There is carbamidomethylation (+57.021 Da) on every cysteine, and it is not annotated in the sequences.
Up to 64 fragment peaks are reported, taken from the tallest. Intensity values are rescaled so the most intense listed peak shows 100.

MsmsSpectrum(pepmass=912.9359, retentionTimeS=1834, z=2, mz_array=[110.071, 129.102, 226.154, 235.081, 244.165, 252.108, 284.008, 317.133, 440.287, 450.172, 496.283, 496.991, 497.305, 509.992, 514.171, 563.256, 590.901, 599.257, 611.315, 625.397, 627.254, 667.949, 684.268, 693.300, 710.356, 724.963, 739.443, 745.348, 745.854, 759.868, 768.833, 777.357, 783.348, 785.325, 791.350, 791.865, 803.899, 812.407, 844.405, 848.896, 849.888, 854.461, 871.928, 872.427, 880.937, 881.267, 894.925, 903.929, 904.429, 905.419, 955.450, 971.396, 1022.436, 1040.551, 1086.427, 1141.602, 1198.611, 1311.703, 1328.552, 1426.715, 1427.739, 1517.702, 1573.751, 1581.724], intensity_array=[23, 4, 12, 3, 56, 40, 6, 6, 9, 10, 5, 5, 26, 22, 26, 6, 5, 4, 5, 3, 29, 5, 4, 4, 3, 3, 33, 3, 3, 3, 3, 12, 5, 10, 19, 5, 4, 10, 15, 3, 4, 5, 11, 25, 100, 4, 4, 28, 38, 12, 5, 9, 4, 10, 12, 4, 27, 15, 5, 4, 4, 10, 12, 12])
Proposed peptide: HNM[+15.9949]DIGTWDNKGPVPK - 99%
PTMs: oxidation on M3
Calculated mass: 1823.8625 Da
Mass error: -2.9 ppm
Intensity explained: 78%
Bond coverage: 13 of 15
Protein match: YTH domain-containing family protein 1 (YTHDF1, Q9BYJ9)
Order taken from the database: P13-V14, P15-K16
Assignments:
110.071 → immonium H
129.102 → y1-H2O
226.154 → y2-H2O
235.081 → b2-NH3
244.165 → y2
252.108 → b2
440.287 → y4
450.172 → b4-CH4SO
497.305 → y5
514.171 → b4
563.256 → b5-CH4SO
599.257 → a5
625.397 → y6
627.254 → b5
684.268 → b6
693.300 → b12 2+
739.443 → y7
785.325 → b7
791.350 → b14 2+
812.407 → y15-CH4SO 2+
844.405 → y15 2+
854.461 → y8
880.937 → p-CH4SO 2+
903.929 → p-H2O 2+
904.429 → p-NH3 2+
971.396 → b8
1040.551 → y9
1086.427 → b9
1141.602 → y10
1198.611 → y11
1311.703 → y12
1328.552 → b11
1426.715 → y13
1517.702 → b14-CH4SO
1573.751 → y14
1581.724 → b14

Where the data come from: Taxon: Homo sapiens. Digestion of the proteins employed trypsin. Method used for fragmentation: HCD.